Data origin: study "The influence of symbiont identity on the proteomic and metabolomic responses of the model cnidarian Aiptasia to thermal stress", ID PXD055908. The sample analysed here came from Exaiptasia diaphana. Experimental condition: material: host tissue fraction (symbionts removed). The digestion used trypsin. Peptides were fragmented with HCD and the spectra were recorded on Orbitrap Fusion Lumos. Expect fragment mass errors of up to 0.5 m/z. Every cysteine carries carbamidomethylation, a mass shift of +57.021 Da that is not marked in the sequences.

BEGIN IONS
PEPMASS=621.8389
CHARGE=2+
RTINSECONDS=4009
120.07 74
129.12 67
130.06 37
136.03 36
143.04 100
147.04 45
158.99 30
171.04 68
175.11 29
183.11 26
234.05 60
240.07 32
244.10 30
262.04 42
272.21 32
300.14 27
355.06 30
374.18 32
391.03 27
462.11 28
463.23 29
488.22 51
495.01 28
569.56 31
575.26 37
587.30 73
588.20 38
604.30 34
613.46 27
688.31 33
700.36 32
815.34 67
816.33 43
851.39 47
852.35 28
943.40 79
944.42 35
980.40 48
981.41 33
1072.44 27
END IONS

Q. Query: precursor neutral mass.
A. 1241.663 Da, found by subtracting 1.00728 from the m/z and multiplying the difference by 2.

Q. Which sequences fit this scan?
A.
  GLEQDIVNNLK (prob. 99%)

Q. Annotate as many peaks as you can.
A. a2 = 143.04, y8 = 943.40, y5 = 587.30, b2 = 171.04, y7 = 815.34, y1-H2O = 129.12, y4 = 488.22, b8-H2O = 851.39, y1 = 147.04, y7 isotope = 816.33, y5 isotope = 588.20, y8 isotope = 944.42, y6 = 700.36, y3 = 374.18, a3 = 272.21, y8-H2O 2+ = 463.23, y9 = 1072.44, b3 = 300.14

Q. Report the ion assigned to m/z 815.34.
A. m/z: 815.34 | Ion: y7 | Description: the last 7 residues (DIVNNLK), charge 1+

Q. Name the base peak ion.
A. The identity of the m/z 143.04 peak is a2: the first 2 residues (GL), charge 1+, minus CO.

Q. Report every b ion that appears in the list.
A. b2 and b3.